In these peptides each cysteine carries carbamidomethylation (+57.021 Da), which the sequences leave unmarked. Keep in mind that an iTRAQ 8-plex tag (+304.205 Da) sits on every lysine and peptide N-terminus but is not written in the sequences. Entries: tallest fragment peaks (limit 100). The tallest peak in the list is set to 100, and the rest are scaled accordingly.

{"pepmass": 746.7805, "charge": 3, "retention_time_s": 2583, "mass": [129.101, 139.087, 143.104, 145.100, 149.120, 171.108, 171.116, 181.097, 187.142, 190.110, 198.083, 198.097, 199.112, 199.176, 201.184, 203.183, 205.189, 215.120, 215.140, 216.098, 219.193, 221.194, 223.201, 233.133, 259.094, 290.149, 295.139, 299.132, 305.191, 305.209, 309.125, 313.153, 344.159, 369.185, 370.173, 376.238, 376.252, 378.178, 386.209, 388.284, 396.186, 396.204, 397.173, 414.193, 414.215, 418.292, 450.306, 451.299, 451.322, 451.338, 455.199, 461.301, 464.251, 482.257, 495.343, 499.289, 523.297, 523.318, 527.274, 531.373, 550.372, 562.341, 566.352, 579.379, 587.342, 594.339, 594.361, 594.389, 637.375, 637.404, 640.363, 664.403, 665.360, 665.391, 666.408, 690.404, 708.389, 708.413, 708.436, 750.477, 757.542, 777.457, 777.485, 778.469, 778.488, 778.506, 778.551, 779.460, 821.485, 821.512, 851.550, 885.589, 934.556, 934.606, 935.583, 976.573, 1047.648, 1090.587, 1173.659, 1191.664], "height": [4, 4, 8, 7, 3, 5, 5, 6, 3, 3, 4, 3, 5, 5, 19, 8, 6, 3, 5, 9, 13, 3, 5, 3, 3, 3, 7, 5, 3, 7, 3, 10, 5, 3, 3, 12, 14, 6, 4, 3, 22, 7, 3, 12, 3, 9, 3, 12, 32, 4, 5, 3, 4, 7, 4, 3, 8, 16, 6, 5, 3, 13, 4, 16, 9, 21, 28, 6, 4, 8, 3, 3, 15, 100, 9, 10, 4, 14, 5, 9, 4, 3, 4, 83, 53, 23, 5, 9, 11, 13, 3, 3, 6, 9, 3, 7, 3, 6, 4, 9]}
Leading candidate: AFAAIPTNTLLLEQK (confidence 0.99)
Calculated mass: 2237.3245 Da
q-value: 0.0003
Taxon: Felis catus
Neutral mass: 2237.320 Da
Fragment annotation: 665.391 = b4 | 778.469 = b5 | 451.322 = y1 | 594.361 = b3 | 579.379 = y2 | 523.318 = b2 | 708.413 = y3 | 376.252 = b1 | 562.341 = y2-NH3 | 821.512 = y4 | 313.153 = PTN internal | 690.404 = y3-H2O | 1191.664 = b9 | 934.606 = y5 | 976.573 = b7 | 295.139 = PTN-H2O internal | 566.352 = a3 | 1173.659 = b9-H2O | 290.149 = FAA internal | 640.363 = PTNTLL internal

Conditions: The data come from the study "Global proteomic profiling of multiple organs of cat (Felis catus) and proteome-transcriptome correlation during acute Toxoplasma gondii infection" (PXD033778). Sample: Felis catus. Recorded for this sample: time: 7 days post-infection. Protein digestion was performed with trypsin. Measurements were performed with TripleTOF 5600 as the instrument.